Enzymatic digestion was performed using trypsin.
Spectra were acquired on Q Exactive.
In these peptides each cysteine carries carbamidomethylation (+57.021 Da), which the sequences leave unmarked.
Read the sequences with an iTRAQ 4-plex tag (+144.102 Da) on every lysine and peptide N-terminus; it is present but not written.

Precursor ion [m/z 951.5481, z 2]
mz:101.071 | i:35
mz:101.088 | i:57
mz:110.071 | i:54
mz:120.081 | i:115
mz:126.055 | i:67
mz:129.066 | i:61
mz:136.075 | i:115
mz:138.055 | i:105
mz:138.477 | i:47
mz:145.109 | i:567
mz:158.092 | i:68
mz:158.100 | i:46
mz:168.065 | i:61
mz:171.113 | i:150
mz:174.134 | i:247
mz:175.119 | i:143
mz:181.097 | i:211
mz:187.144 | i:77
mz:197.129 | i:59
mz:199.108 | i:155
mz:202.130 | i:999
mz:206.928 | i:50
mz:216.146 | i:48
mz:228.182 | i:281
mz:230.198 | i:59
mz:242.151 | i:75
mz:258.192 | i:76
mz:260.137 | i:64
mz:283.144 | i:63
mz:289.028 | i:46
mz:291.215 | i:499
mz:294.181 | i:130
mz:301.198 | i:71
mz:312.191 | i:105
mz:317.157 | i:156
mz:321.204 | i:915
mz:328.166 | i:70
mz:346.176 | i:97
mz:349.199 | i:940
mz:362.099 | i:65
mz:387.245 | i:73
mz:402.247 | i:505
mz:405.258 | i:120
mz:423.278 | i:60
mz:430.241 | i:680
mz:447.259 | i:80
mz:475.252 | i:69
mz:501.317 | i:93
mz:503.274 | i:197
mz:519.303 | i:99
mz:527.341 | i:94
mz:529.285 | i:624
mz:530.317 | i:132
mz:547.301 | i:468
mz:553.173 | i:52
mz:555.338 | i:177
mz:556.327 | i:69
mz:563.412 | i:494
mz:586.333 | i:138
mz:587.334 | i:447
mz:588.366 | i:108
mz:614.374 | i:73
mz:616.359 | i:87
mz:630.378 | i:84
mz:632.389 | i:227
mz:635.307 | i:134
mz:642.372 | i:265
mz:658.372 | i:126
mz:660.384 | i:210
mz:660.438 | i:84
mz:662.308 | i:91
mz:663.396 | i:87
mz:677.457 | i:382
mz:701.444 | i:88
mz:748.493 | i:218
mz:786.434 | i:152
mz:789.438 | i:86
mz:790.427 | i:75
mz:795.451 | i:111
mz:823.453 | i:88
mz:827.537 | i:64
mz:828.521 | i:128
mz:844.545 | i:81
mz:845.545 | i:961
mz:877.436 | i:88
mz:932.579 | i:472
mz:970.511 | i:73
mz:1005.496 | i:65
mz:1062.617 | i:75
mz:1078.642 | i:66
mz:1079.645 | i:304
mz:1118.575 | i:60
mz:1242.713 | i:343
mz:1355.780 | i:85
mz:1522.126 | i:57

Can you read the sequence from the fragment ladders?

The precursor ion (m/z 951.5481, charge 2+) has a neutral mass of 1901.082 Da.

Reading the y ions from the C-terminus, with water plus a proton (19.018) as the start:
y1 291.215: +272.197 = K(+144.10)
y2 563.412: +272.197 = K(+144.10)
y3 677.457: +114.045 = N
y4 748.493: +71.036 = A
y5 845.545: +97.052 = P
y6 932.579: +87.034 = S
y7 1079.645: +147.066 = F
y8 1242.713: +163.068 = Y
y9 1355.780: +113.067 = L/I
Final y -> MH+: 546.31 = residues not identified by this step

b ions in order from the N-terminus, measured from a proton (1.007):
b1 202.130: +201.123 = G with the terminal +144.10
b2 349.199: +147.069 = F
b4 547.301: +198.102 = a gap that could be P + T
b5 660.384: +113.083 = L/I
b6 823.453: +163.069 = Y
b7 970.511: +147.058 = F

What the steps support is GF[198.102 Da]LYFSPANKK; they leave the rest open. I and L are not distinguished.

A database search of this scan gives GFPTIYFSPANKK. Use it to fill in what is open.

198.102: PT, 198.100 by calculation
Its calculated mass is 1901.078 Da, and the precursor gives 1901.082.

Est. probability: 99%
Peaks accounted for: {"imm(F)": 120.08, "imm(Y)": 136.08, "tag ion": 145.11, "int PT-CO": 171.11, "a1": 174.13, "int PT-H2O": 181.10, "int PT": 199.11, "b1": 202.13, "y1": 291.22, "int PTI-H2O": 294.18, "int PTI": 312.19, "a2": 321.20, "int FPT-H2O": 328.17, "int FPT": 346.18, "b2": 349.20, "int NK": 387.25, "int PTIY": 475.25, "a4": 519.30, "b4-H2O": 529.29, "b4": 547.30, "int PANK": 555.34, "y2": 563.41, "a5": 632.39, "b5-H2O": 642.37, "b5": 660.38, "y3-NH3": 660.44, "y3": 677.46, "y4": 748.49, "a6": 795.45, "b6": 823.45, "y5-NH3": 828.52, "y5": 845.55, "y6": 932.58, "b7": 970.51, "y7-NH3": 1062.62, "y7": 1079.65, "y8": 1242.71, "y9": 1355.78}